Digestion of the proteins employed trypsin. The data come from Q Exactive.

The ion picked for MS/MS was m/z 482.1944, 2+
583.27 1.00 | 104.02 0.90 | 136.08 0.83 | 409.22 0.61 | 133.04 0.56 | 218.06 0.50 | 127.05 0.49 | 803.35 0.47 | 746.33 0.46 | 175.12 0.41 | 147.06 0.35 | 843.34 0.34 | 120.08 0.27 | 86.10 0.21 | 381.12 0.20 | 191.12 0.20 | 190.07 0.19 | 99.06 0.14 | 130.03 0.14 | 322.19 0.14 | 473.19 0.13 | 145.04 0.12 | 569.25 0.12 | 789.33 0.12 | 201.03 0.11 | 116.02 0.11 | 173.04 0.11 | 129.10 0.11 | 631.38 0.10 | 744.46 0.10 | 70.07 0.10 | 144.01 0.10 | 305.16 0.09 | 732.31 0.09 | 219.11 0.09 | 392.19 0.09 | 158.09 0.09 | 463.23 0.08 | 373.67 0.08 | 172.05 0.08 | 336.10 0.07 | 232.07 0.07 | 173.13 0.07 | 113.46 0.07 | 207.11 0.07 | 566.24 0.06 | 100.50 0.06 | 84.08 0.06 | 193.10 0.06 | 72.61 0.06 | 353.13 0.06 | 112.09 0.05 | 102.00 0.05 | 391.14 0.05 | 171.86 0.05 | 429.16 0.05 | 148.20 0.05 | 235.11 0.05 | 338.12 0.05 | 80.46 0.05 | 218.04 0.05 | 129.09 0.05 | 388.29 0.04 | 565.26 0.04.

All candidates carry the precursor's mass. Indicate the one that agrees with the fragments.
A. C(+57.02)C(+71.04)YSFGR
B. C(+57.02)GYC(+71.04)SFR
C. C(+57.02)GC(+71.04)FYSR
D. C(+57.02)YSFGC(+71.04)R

B, which is C(+57.02)GYC(+71.04)SFR.

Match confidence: fairly confident
Peak labels: 583.27 [y4]; 136.08 [Y immonium]; 409.22 [y3]; 133.04 [a1]; 218.06 [b2]; 803.35 [y6]; 746.33 [y5]; 175.12 [y1]; 120.08 [F immonium]; 381.12 [b3]; 190.07 [a2]; 322.19 [y2]; 473.19 [parent-H2O^2]; 305.16 [y2-NH3]; 392.19 [y3-NH3]; 158.09 [y1-NH3]; 373.67 [y5^2]; 207.11 [int SF-CO]; 566.24 [y4-NH3]; 353.13 [a3]; 112.09 [R-NH3 immonium]; 235.11 [int SF]; 338.12 [int YC(+71.04)]; 565.26 [y4-H2O]